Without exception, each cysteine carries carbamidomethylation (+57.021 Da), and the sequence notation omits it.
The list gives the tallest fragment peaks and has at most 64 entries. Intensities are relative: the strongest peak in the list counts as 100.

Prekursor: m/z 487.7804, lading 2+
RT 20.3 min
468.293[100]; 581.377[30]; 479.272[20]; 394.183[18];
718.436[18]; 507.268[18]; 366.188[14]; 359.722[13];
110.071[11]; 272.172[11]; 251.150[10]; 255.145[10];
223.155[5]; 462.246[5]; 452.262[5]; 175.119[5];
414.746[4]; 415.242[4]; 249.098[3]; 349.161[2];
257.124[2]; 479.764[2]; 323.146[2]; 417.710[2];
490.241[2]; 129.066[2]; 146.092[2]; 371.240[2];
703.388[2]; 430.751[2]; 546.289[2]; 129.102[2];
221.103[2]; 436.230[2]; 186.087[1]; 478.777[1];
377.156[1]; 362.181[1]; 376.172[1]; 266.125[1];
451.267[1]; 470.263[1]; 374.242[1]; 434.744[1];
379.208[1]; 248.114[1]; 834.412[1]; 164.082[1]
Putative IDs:
1. AGQHLPVPR 0.99
Modifications: none
Mass error: +0.5 ppm
Matched intensity: 89%
Cleavages seen: 8 of 8
Neutral mass: 973.546 Da
Interpreted peaks:
110.071: imm H
129.066: b2
175.119: y1
186.087: internal GQ
223.155: internal HL-CO
251.150: internal HL
255.145: y2-NH3
257.124: b3
266.125: internal QH
272.172: y2
323.146: internal GQH
359.722: y6++
366.188: a4
371.240: y3
376.172: b4-H2O
377.156: b4-NH3
379.208: internal QHL
394.183: b4
415.242: y7-NH3++
436.230: internal GQHL
451.267: y4-NH3
452.262: y8++
468.293: y4
478.777: p-H2O++
479.272: p-NH3++
490.241: b5-NH3
507.268: b5
581.377: y5
703.388: b7
718.436: y6

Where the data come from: Recorded for this sample: run type: standard. Fragmentation used: HCD. No biological sample was used; the peptides were synthesised.